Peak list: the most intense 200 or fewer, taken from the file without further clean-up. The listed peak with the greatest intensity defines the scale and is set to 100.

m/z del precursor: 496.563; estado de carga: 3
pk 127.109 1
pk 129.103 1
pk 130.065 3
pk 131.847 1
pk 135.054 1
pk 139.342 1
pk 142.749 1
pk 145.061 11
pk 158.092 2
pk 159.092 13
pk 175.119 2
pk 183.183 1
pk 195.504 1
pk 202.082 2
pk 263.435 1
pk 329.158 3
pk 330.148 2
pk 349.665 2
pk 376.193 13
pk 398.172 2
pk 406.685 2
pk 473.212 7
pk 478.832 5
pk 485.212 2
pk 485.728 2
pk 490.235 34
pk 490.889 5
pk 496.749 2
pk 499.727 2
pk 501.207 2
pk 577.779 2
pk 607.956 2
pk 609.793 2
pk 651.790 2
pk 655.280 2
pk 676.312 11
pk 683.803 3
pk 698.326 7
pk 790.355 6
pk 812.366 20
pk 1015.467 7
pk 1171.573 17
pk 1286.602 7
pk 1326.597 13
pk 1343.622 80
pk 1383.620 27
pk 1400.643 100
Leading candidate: SGGDRPQNWNSNR
Certainty: very high, 99%
PTMs: none
Molecular formula: C59H90N24O22
Calculated monoisotopic mass: 1486.6662 Da
Bond coverage: 10 of 12
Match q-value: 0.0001
Observed mass: 1486.667 Da
Annotated peaks: 145.061 b2+, 158.092 y1-NH3+, 159.092 immonium W, 175.119 y1+, 202.082 b3+, 329.158 internal GDR, 330.148 y5-NH3++, 349.665 b7++, 376.193 y3+, 398.172 b8-NH3++, 406.685 b8++, 473.212 b5+, 490.235 y4+, 490.889 p-NH3+++, 499.727 b9++, 577.779 y9-NH3++, 676.312 y5+, 698.326 b7+, 790.355 y6+, 812.366 b8+, 1015.467 y8+, 1171.573 y9+, 1286.602 y10+, 1326.597 y11-NH3+, 1343.622 y11+, 1383.620 y12-NH3+, 1400.643 y12+

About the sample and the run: Species in the dataset: Spodoptera frugiperda and Trichoplusia ni. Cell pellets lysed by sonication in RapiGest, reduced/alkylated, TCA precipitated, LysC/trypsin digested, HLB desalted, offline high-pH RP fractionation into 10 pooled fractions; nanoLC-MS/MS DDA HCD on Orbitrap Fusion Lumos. The sample: strain: High Five; material: cells; extract: tryptic peptides, high pH reversed-phase prefractionated; method: MaxQuant Andromeda peak list, HCD FTMS. The digesting enzyme was trypsin. Where isotope peaks gave a fragment's charge, it was converted to its singly charged m/z.